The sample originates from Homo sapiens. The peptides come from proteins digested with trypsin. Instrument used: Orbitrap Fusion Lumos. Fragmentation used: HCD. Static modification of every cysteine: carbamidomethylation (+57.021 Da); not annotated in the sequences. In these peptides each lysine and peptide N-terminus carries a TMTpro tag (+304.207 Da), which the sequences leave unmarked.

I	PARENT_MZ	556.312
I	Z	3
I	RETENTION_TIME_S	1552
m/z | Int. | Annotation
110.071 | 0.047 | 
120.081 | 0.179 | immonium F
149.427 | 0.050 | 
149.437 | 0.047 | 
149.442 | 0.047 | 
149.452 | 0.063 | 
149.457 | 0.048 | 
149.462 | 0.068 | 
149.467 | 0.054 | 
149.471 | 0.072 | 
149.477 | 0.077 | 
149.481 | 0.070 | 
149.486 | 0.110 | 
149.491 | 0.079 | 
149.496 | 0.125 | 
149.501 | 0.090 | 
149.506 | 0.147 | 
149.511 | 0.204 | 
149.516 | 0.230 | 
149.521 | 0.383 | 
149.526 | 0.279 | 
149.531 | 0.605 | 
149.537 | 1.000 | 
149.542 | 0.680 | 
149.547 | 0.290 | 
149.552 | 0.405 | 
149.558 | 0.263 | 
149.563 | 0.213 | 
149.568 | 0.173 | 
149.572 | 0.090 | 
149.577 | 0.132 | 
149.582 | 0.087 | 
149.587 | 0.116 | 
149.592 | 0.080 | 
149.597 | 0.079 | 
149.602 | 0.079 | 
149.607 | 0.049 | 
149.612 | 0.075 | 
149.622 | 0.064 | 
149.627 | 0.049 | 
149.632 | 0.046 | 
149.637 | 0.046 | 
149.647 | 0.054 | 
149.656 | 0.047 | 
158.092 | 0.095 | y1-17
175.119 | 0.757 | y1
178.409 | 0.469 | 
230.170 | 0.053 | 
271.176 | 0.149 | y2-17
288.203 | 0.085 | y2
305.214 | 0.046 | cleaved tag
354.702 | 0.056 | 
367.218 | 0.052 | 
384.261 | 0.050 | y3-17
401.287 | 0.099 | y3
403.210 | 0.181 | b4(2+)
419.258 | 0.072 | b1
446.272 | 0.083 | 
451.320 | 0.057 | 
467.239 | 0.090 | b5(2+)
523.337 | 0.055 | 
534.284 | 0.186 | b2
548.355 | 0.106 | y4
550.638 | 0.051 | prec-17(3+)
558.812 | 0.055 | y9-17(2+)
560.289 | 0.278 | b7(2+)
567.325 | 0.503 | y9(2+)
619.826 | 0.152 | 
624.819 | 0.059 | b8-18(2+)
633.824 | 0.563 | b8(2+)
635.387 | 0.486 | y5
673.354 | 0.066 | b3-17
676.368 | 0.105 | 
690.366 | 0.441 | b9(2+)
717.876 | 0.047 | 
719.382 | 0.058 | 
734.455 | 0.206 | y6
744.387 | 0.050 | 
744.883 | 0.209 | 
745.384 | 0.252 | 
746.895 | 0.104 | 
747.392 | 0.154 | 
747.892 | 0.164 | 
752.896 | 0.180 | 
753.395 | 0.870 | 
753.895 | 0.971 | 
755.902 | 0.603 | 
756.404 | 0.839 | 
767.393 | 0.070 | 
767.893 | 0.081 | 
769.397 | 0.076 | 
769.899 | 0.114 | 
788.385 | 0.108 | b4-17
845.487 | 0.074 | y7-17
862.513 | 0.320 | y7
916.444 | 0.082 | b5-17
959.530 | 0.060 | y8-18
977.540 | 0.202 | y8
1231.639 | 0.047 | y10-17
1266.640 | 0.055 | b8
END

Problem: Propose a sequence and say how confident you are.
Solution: NDRDQVSFLIR [high, 99%]

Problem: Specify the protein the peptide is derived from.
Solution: ATP-dependent DNA helicase Q5 (RECQL5, O94762), residues 366 to 376.

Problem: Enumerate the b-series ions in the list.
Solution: b1, b2, b4, b5, b7, b8 and b9.

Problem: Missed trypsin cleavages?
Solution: Total missed: 1 (after R3).